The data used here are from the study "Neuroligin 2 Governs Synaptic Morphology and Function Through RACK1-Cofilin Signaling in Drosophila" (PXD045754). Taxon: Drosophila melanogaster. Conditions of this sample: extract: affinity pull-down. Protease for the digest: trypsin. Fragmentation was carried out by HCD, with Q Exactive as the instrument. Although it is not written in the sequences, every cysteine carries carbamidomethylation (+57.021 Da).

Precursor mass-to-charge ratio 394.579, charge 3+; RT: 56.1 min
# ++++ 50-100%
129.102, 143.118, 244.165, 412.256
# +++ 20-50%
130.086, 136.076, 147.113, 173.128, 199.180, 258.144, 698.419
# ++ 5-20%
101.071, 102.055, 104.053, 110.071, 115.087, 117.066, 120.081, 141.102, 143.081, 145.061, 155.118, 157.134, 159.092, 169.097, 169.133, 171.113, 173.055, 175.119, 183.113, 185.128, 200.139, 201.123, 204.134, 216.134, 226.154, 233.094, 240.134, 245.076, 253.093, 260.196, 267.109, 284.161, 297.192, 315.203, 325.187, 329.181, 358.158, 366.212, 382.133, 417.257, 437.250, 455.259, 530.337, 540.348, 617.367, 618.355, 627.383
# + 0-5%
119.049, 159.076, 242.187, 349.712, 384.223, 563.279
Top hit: LLSGLASKPAPK (0.98)
Mods: none | Bonds covered: 7 of 11 | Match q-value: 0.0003 | Protein match: Succinate dehydrogenase [ubiquinone] iron-sulfur subunit, mitochondrial (SdhB, P21914) | Organism: Drosophila melanogaster | Precursor neutral mass: 1180.715 Da | Residues the ladder does not order: L1-L5
What each peak is:
129.10 → y(1)-H2O
130.09 → y(1)-NH3
147.11 → y(1)
199.18 → a(2)
226.15 → y(2)-H2O
240.13 → internal-LSG-H2O
244.17 → y(2)
258.14 → internal-LSG
297.19 → y(3)-H2O
315.20 → y(3)
329.18 → internal-SGLA
349.71 → y(7) 2+
384.22 → internal-ASKP
412.26 → y(4)
540.35 → y(5)
627.38 → y(6)
698.42 → y(7)